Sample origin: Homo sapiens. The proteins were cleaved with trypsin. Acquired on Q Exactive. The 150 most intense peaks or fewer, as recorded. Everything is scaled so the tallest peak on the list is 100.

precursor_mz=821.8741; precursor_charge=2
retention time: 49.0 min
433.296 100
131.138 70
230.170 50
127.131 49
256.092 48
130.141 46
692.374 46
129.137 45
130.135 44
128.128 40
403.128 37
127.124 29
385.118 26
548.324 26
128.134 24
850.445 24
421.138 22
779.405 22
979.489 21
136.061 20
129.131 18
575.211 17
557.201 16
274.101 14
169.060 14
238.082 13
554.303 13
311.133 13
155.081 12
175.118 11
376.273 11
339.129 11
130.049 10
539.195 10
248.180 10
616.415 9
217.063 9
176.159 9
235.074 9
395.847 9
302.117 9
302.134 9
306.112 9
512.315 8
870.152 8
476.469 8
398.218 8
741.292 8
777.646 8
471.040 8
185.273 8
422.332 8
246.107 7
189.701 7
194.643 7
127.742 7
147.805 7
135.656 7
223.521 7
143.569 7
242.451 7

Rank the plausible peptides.
(+42.01)-SGSM(+15.99)ATAEASGSDGK(+229.16) [0.99]

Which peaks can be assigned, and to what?
reporter ion (127.124), reporter ion (127.131), reporter ion (128.128), reporter ion (128.134), reporter ion (129.131), reporter ion (129.137), reporter ion (130.135), reporter ion (130.141), reporter ion (131.138), b2-H2O (169.060), internal SM(+15.99)-H2O (217.063), tag ion (230.170), internal SM(+15.99) (235.074), a3 (246.107), b3-H2O (256.092), b3 (274.101), internal TAE (302.134), internal SM(+15.99)A (306.112), y1 (376.273), b4-H2O (403.128), b4 (421.138), y2 (433.296), y3 (548.324), b6-H2O (575.211), y5 (692.374), y6 (779.405), y7 (850.445), y8 (979.489)

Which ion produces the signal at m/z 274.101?
At m/z 274.101 the ion is b3, which denotes the first 3 residues (SGS), charge 1+.

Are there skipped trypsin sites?
None.

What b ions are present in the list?
b3 and b4.